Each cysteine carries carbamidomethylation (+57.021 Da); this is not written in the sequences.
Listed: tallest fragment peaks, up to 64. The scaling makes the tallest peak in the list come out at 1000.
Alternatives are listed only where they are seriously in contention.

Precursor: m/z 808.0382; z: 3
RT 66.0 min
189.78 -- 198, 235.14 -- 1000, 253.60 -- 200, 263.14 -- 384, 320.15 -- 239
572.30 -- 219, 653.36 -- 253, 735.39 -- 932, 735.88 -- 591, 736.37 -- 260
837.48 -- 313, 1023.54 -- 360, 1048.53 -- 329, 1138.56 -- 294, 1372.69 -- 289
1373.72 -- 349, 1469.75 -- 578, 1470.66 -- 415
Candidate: VYGEDGGQM[Oxidation]PPHDADALTTYIR (highly likely)
Mods: oxidation on M9
Chemical formula: C104H156N28O37S
Share of listed intensity explained: 48%
Backbone bonds with an ion: 7 of 21
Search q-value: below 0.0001
Protein match: Phosphoglucomutase (pgm, A0A0H2ZN08)
Taxon: Streptococcus pneumoniae
Ions assigned: 235.14 (a2), 1469.75 (y13), 263.14 (b2), 1023.54 (y9), 837.48 (y7), 1138.56 (y10), 1372.69 (y12), 653.36 (y5)

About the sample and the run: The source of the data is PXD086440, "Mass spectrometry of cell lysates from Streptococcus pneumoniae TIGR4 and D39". Species in the dataset: Streptococcus pneumoniae TIGR4 and Streptococcus pneumoniae D39. Experimental condition: strain: TIGR4; genotype: wild type; material: cell lysate; extract: size-exclusion fractions 4-5, >10 kDa, SDS-PAGE band. Digestion protease: trypsin. For these measurements the instrument was Q Exactive HF.